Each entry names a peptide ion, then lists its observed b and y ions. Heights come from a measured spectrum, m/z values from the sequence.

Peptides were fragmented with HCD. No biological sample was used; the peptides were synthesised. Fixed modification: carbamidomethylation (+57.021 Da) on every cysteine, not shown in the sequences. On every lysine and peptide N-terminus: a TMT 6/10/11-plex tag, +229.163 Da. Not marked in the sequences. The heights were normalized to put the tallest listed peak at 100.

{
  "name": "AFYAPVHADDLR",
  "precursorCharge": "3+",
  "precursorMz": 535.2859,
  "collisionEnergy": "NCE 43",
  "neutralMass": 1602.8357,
  "MZ": [175.119,288.203,301.207,363.680,403.230,448.276,518.257,589.294,611.339,682.376,726.353,779.429,825.421,878.497,922.474],
  "y": [29,100,25,9,13,61,6,22,66,61,15,5,5,6,5],
  "ion": ["y1","y2","b1","y6++","y3","b2","y4","y5","b3","b4","y6","b5","y7","b6","y8"]
}

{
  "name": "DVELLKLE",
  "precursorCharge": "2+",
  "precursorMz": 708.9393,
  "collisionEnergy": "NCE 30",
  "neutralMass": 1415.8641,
  "MZ": [148.060,261.145,345.197,444.266,573.308,578.871,618.402,635.413,686.392,731.486,799.476,844.570,973.613,1072.682],
  "y": [1,1,45,20,35,96,25,100,28,23,25,20,15,16],
  "ion": ["y1","y2","b1","b2","b3","b6++","y3","b7++","b4","y4","b5","y5","y6","y7"]
}

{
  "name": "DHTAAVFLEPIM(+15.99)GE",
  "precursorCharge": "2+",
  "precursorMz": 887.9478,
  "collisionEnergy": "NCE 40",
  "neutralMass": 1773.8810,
  "MZ": [148.060,205.082,345.197,352.117,465.201,482.256,486.261,542.803,562.254,583.304,654.341,725.378,824.446,971.515,1084.599,1213.641],
  "y": [6,7,38,56,5,29,15,1,16,29,61,100,61,30,7,5],
  "ion": ["y1","y2","b1","y3","y4","b2","b7++","b8++","y5","b3","b4","b5","b6","b7","b8","b9"]
}

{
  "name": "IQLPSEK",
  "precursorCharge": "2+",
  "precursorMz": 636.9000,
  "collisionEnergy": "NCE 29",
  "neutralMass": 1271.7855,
  "MZ": [343.254,345.205,376.276,471.313,505.318,584.397,592.350,689.403,802.487,897.524,930.546],
  "y": [44,2,17,40,3,65,5,100,25,13,41],
  "ion": ["b1","y4++","y1","b2","y2","b3","y3","y4","y5","b6","y6"]
}

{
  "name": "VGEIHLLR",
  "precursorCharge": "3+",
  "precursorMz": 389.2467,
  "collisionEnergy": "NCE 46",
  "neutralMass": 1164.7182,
  "MZ": [175.119,269.677,288.203,329.239,386.260,401.287,515.303,538.346,628.387],
  "y": [100,11,32,52,86,48,82,11,5],
  "ion": ["y1","y4++","y2","b1","b2","y3","b3","y4","b4"]
}

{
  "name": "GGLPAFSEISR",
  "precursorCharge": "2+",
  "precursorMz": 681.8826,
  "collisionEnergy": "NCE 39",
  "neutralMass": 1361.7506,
  "MZ": [175.119,262.151,287.192,344.213,375.235,453.738,457.297,554.350,591.310,625.387,738.378,772.456,809.415,859.488,906.468,988.530,1019.552,1076.573,1101.614,1188.646],
  "y": [55,13,15,55,38,1,100,5,8,59,7,20,6,13,55,35,4,7,5,11],
  "ion": ["y1","y2","b1","b2","y3","y8++","b3","b4","y5","b5","y6","b6","y7","b7","y8","b8","y9","y10","b9","b10"]
}

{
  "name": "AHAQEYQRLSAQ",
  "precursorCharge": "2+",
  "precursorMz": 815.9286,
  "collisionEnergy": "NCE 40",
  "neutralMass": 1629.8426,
  "MZ": [147.076,218.114,301.207,305.146,438.266,465.238,509.303,529.267,574.331,607.317,637.362,665.829,702.389,707.375,742.894,766.405,865.453,929.468,994.495,1057.526,1122.554,1193.591,1330.650],
  "y": [28,14,100,3,75,17,44,11,13,19,35,6,11,16,5,45,30,21,22,12,28,43,28],
  "ion": ["y1","y2","b1","y3","b2","b6++","b3","b7++","y5","b8++","b4","y11++","y6","b10++","b11++","b5","y7","b6","y8","b7","y9","y10","y11"]
}

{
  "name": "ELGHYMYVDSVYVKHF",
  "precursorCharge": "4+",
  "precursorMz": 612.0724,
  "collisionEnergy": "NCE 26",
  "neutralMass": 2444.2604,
  "MZ": [303.145,333.692,415.224,480.744,554.821,562.276,612.335,661.869,666.377,669.323,743.401,808.921],
  "y": [1,4,4,2,1,1,100,2,2,1,3,2],
  "ion": ["y2","b4++","b5++","b6++","y7++","b7++","y8++","y9++","b4","b9++","y10++","y11++"]
}

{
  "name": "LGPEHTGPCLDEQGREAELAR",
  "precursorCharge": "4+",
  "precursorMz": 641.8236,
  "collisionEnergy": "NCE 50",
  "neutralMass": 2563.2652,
  "MZ": [175.119,246.156,280.164,282.159,343.254,359.240,382.219,400.276,425.209,432.742,451.246,461.253,488.283,497.328,509.780,515.275,559.320,579.797,626.371,637.310,688.362,693.852,763.430,768.372,773.868,822.394,850.905,1003.484],
  "y": [64,10,2,1,50,17,15,100,1,2,2,3,7,10,2,7,18,11,99,3,13,2,4,1,3,2,2,1],
  "ion": ["y1","y2","y5++","y7+++","b1","y3","b5++","b2","y11+++","b6++","y8++","b7++","y4","b3","b8++","y9++","y5","y10++","b4","y11++","y6","y12++","b5","b12++","y13++","y14++","y15++","b16++"]
}

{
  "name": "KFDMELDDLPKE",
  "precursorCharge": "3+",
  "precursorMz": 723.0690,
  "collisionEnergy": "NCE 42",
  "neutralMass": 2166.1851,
  "MZ": [148.060,294.218,301.689,367.752,425.265,490.786,505.318,555.307,587.428,602.371,611.849,669.362,715.455,726.876,734.497,830.482,849.523,945.509,980.564,1058.593,1109.607,1337.718,1452.745],
  "y": [2,8,3,3,100,9,13,21,7,50,3,10,13,21,1,3,8,3,2,1,3,1,4],
  "ion": ["y1","b1++","y3++","b2++","b3++","b4++","y2","b5++","b1","y3","b6++","b7++","y4","b8++","b2","y5","b3","y6","b4","y7","b5","b7","b8"]
}

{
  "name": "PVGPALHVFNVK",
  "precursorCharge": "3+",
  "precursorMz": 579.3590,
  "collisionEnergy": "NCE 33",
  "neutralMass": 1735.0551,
  "MZ": [376.276,426.291,451.276,475.344,483.313,486.795,500.811,543.337,574.345,589.387,631.366,651.403,655.893,680.901,736.456,764.487,835.524,901.546,972.583],
  "y": [21,3,100,12,5,14,34,1,12,27,8,20,2,4,65,62,22,4,2],
  "ion": ["y1","b2","b7++","y2","b3","y6++","b8++","y7++","b9++","y3","b10++","b5","y10++","b11++","y4","b6","y5","b7","y6"]
}

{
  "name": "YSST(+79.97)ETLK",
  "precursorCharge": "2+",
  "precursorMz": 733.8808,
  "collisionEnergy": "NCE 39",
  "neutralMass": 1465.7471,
  "MZ": [376.276,393.234,480.266,489.360,567.298,590.407,719.450],
  "y": [100,73,45,36,16,35,32],
  "ion": ["y1","b1","b2","y2","b3","y3","y4"]
}

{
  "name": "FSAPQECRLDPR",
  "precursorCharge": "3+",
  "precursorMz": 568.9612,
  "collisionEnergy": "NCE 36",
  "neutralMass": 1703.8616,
  "MZ": [175.119,272.172,377.239,464.271,535.308,603.300,659.842,717.356,760.419,889.462,1205.594],
  "y": [20,100,4,4,8,4,2,61,2,3,2],
  "ion": ["y1","y2","b1","b2","b3","b8++","b9++","b10++","b5","b6","b8"]
}

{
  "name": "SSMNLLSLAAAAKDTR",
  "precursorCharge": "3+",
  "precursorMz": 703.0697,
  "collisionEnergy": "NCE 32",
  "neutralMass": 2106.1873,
  "MZ": [175.119,276.167,317.202,391.194,404.234,445.766,481.285,516.804,535.275,573.346,616.862,649.318,673.404,729.946,748.451,762.402,786.967,819.489,852.487,859.008,875.486,890.526,896.003,916.521,961.563,962.518,967.045,1032.600,1075.602,1145.684,1146.639,1217.676,1232.716],
  "y": [5,69,2,1,1,2,2,3,2,2,3,8,2,1,2,10,1,3,1,3,5,4,4,100,7,6,6,6,1,2,2,1,4],
  "ion": ["y1","y2","b1","y3","b2","y6++","y7++","y8++","b3","y9++","y10++","b4","y11++","y12++","y4","b5","y13++","y5","y14++","b13++","b6","y6","y15++","b14++","y7","b7","b15++","y8","b8","y9","b9","b10","y10"]
}